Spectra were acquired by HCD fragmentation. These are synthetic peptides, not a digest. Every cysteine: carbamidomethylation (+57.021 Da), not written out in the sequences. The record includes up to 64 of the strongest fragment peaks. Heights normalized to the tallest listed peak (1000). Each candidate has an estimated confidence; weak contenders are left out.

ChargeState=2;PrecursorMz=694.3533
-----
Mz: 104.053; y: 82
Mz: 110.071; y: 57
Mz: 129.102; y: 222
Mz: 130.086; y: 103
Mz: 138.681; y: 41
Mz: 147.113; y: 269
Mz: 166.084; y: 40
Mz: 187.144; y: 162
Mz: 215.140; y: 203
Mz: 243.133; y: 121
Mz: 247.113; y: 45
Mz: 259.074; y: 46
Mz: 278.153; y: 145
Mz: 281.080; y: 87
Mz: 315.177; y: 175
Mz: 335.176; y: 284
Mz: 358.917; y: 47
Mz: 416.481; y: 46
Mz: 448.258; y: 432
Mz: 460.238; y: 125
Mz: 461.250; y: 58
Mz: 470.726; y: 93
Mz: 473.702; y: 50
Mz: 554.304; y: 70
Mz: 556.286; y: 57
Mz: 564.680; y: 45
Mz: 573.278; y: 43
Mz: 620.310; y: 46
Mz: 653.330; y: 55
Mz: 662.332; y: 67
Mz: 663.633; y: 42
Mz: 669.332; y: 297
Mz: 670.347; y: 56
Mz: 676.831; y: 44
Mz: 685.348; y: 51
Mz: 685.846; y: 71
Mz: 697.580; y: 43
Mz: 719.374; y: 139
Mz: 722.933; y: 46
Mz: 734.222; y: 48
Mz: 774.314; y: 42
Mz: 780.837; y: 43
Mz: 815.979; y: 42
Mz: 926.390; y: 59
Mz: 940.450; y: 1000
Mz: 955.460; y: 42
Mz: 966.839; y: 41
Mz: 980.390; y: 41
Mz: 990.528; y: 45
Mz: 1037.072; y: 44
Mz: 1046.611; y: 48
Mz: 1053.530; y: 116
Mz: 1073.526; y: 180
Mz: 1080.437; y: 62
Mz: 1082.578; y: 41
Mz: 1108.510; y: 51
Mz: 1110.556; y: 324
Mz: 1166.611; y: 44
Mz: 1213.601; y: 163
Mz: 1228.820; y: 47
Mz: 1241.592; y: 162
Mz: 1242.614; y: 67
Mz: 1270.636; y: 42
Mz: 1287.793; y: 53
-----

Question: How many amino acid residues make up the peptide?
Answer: Residue count: 14.

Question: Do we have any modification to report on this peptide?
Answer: No reportable modification.

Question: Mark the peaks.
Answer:
y1	147.113
y2	278.153
y3	335.176
y4	448.258
y6	620.310
y7	719.374
y11	1073.526
b3	315.177
b6	554.304
b7	669.332
b10	940.450
b10^2+	470.726
b11	1053.530
b12	1110.556
b13	1241.592
y1-18	129.102
y1-17	130.086
a13	1213.601
prec-18^2+	685.348
prec-17^2+	685.846
Imm-M	104.053

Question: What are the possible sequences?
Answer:
  SARPAADVGDIGMK: very high, 99%

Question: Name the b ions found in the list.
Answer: b3, b6, b7, b10, b11, b12 and b13.

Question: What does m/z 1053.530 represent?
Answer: What appears at m/z 1053.530 is b11, namely the first 11 residues (SARPAADVGDI), charge 1+.